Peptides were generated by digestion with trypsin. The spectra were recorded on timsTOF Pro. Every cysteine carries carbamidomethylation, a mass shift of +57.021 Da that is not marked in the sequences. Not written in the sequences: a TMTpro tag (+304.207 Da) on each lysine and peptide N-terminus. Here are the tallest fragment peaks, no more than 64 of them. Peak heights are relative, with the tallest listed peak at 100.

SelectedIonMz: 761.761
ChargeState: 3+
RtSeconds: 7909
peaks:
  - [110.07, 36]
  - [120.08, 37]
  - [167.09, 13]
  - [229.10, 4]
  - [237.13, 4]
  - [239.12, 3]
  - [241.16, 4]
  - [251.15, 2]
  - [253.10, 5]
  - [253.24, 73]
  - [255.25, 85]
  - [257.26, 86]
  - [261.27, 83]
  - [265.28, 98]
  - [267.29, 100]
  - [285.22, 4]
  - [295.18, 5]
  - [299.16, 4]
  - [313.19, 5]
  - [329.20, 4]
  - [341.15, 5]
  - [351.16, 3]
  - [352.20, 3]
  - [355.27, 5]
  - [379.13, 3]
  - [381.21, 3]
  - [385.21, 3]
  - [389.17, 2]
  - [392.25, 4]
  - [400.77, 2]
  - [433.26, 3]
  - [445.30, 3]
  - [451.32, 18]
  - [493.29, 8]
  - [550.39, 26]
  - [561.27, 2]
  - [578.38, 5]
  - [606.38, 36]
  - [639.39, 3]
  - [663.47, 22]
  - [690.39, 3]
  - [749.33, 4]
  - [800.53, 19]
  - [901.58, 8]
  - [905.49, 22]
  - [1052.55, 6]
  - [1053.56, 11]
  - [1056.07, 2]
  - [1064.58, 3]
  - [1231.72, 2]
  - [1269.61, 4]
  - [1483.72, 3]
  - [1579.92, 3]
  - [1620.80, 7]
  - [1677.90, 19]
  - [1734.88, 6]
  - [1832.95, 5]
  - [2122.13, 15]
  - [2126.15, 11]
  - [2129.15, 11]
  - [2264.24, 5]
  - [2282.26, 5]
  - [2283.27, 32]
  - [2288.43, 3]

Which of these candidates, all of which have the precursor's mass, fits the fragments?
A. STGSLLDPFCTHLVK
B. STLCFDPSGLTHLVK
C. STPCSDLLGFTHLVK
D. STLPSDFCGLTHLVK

D

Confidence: secure
Peak labels:
F immonium	120.08
H immonium	110.07
b3	606.38
precursor	2283.27
y2	550.39
b6	905.49
y3	663.47
y4	800.53
y12	1677.90
y1	451.32
y5	901.58
b2	493.29
b12	1620.80
b7	1052.55
b14	1832.95
a3	578.38
b9	1269.61
b1	392.25
b11	1483.72
y4 2+	400.77
y8	1231.72